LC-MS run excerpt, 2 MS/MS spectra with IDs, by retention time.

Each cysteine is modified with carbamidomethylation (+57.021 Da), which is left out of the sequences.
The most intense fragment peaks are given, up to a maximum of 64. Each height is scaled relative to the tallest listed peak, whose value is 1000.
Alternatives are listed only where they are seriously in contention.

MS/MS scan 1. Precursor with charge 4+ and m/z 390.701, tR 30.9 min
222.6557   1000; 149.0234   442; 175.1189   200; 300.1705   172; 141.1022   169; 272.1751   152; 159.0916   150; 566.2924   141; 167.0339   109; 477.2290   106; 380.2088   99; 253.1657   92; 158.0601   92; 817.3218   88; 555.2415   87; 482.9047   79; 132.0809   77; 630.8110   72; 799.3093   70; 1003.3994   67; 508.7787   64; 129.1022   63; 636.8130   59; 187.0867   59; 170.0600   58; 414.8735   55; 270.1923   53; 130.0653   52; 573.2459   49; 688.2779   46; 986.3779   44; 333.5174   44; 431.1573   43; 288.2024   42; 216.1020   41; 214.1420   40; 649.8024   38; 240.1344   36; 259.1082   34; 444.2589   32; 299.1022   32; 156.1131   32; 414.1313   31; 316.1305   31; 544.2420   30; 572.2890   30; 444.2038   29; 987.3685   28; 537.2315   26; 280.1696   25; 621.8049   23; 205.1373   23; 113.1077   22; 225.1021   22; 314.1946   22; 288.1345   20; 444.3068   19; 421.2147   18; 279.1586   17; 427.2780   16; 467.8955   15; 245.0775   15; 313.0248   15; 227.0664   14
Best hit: IWEDEKAEDLRR, probability 99%
Fragment matches: 175.1189 is y1 | 444.3068 is y3 | 222.6557 is y3^2 | 280.1696 is y4^2 | 380.2088 is y6^2 | 444.2589 is y7^2 | 508.7787 is y8^2 | 566.2924 is y9^2 | 630.8110 is y10^2 | 482.9047 is y11^3 | 300.1705 is b2 | 544.2420 is b4 | 314.1946 is y2-NH3 | 427.2780 is y3-NH3 | 214.1420 is y3-NH3^2 | 621.8049 is y10-H2O^2 | 272.1751 is a2 | 227.0664 is int(ED-H2O) | 245.0775 is int(ED) | 270.1923 is int(LR) | 288.1345 is int(WE-CO) | 316.1305 is int(WE) | 431.1573 is int(WED) | 159.0916 is imm W

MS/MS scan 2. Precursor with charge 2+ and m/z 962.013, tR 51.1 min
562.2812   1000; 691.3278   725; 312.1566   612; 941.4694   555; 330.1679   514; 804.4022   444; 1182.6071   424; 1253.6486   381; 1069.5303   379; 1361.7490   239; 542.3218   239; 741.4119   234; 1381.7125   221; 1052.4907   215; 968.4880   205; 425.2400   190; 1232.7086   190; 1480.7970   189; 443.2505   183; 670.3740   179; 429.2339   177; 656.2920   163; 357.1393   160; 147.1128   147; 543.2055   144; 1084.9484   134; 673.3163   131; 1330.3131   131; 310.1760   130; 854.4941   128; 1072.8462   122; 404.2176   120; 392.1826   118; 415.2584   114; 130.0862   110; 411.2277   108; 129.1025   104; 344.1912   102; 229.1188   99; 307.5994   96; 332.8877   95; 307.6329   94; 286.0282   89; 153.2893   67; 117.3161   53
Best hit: LDTIVQAIQHIEGTQEK, probability 99%
Fragment matches: 147.1128 is y1 | 404.2176 is y3 | 562.2812 is y5 | 691.3278 is y6 | 804.4022 is y7 | 941.4694 is y8 | 1069.5303 is y9 | 1182.6071 is y10 | 1253.6486 is y11 | 1381.7125 is y12 | 1480.7970 is y13 | 229.1188 is b2 | 330.1679 is b3 | 443.2505 is b4 | 542.3218 is b5 | 670.3740 is b6 | 741.4119 is b7 | 854.4941 is b8 | 1232.7086 is b11 | 1361.7490 is b12 | 129.1025 is y1-H2O | 130.0862 is y1-NH3 | 673.3163 is y6-H2O | 1052.4907 is y9-NH3 | 312.1566 is b3-H2O | 425.2400 is b4-H2O | 415.2584 is a4 | 429.2339 is int(DTIV)

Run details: Source species: Homo sapiens. Fragmentation: HCD.